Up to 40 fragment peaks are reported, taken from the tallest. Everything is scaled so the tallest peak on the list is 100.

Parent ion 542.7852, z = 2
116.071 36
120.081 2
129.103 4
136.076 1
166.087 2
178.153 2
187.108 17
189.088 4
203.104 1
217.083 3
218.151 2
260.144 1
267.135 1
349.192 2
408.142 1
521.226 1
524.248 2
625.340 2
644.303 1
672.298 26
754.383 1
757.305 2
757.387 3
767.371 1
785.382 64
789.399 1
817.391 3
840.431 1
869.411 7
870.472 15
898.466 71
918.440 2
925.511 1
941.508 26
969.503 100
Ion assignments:
- y_1, 116.07
- y_2, 187.11
- b_2, 217.08
- b_6, 672.30
- b_7, 785.38
- b_8, 898.47
- b_9, 969.50
- b_7-H2O, 767.37
- a_2, 189.09
- a_6, 644.30
- a_7, 757.39
- a_8, 870.47
- a_9, 941.51
Assignment: SESRPDILAP
Estimated probability: 70%
Other candidates: REQEELLAP (20%)
Observed mass: 1083.556 Da

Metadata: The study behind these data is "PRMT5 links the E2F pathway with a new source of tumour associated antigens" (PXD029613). The material is from Homo sapiens. No protease step here; the peptides were measured undigested. Instrument | Orbitrap Fusion Lumos.